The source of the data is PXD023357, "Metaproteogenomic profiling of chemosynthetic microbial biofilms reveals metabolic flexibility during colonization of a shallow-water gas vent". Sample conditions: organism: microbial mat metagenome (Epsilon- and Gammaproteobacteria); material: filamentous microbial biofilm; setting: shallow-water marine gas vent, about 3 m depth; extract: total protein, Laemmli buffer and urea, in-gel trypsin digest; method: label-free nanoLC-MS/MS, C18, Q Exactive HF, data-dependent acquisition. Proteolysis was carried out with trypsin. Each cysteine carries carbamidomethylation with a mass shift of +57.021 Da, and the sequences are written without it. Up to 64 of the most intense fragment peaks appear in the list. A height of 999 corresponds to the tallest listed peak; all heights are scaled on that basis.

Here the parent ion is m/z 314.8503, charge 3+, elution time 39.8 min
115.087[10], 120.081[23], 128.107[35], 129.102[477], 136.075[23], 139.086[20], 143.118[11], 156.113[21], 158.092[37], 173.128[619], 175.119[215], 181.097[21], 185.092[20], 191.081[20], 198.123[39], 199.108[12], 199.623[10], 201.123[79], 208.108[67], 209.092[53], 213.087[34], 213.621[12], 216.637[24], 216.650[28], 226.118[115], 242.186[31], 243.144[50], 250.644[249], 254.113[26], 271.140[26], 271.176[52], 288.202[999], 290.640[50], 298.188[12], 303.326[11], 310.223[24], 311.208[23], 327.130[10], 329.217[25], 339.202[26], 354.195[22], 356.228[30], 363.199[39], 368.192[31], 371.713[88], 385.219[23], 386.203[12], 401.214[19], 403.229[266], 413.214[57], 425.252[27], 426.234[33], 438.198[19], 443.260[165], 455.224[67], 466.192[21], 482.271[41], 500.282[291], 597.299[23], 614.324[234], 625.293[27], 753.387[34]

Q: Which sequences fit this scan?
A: SLKNPDLR 0.99

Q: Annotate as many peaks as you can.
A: 175.12 y1 +R, 288.20 y2 +L, 403.23 y3 +D, 500.28 y4 +P, 250.64 y4^2+, 614.32 y5 +N, 371.71 y6^2+ +K, 201.12 b2 +SL, 329.22 b3 +K, 443.26 b4 +N, 158.09 y1-NH3, 271.18 y2-NH3, 385.22 y3-H2O, 386.20 y3-NH3, 482.27 y4-H2O, 597.30 y5-NH3, 363.20 y6-NH3^2+, 311.21 b3-H2O, 425.25 b4-H2O, 426.23 b4-NH3, 213.62 b4-NH3^2+, 173.13 a2, 185.09 int PD-CO, 213.09 int PD, 242.19 int LK, 243.14 int KN, 327.13 int NPD, 356.23 int LKN, 455.22 int KNPD

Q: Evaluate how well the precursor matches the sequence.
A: Since the calculated m/z is 314.8504, the error works out to -0.4 ppm.

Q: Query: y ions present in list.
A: y1, y2, y3, y4, y5 and y6.